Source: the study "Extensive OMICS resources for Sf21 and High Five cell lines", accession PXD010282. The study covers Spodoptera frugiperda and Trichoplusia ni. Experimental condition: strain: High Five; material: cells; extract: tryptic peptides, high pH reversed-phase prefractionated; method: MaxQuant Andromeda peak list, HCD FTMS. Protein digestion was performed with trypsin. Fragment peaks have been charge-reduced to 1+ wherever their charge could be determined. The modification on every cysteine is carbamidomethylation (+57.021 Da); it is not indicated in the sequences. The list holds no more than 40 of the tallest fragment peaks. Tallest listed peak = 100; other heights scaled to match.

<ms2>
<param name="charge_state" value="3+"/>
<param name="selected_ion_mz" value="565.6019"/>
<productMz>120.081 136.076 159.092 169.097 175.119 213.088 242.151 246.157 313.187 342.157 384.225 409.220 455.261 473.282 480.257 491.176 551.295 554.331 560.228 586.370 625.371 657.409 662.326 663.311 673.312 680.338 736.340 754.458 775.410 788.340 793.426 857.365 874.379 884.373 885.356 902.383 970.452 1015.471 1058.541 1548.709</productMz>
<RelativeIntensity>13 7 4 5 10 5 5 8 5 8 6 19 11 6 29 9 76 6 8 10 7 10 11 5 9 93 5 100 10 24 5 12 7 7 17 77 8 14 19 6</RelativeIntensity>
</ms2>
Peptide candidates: {"FGHSMLDNIEAAYAR": "99%"}
Formula: C74H111N21O23S
Calculated mass: 1693.7882 Da
Backbone bonds with an ion: 11 of 14
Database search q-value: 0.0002
From protein: Nuclear pore protein (LOC113493212, A0A7E5VEY7)
Species: Trichoplusia ni
Order not shown by the fragments: F1-H3, S4-M5
Fragment annotation: 175.119 is y1; 246.157 is y2; 409.220 is y3; 480.257 is y4; 551.295 is y5; 680.338 is y6; 793.426 is y7; 342.157 is b3; 560.228 is b5; 673.312 is b6; 788.340 is b7; 902.383 is b8; 1015.471 is b9; 662.326 is y6-H2O; 663.311 is y6-NH3; 775.410 is y7-H2O; 884.373 is b8-H2O; 885.356 is b8-NH3; 120.081 is imm F; 136.076 is imm Y